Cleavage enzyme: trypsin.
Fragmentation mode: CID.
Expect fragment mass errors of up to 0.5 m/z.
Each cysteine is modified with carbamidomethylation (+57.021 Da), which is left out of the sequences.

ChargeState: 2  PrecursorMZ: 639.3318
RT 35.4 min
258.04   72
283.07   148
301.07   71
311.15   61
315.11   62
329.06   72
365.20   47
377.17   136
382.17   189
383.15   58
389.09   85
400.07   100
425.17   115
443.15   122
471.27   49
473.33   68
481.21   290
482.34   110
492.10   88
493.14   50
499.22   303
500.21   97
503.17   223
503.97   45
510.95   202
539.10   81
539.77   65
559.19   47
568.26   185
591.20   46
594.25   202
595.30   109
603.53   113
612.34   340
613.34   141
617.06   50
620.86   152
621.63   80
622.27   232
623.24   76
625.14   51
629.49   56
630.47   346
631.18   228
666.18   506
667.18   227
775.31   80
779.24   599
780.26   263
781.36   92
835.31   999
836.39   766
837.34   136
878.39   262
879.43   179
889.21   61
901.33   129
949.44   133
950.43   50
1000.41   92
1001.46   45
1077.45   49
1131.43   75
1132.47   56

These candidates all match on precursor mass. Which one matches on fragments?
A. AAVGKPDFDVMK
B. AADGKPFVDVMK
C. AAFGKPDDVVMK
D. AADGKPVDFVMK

B, which is AADGKPFVDVMK. Count of matched b and y ions: 7 for A, 14 for B, 7 for C and 12 for D.

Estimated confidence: 99%
Interpreted peaks: y3 at 377.17, y4 at 492.10, y5 at 591.20, y7 at 835.31, y9++ at 510.95, y10++ at 568.26, b3 at 258.04, b4 at 315.11, b5 at 443.15, b9 at 901.33, b10 at 1000.41, b11 at 1131.43, b5-H2O at 425.17, precursor-H2O++ at 630.47, b10 isotope at 1001.46, b11 isotope at 1132.47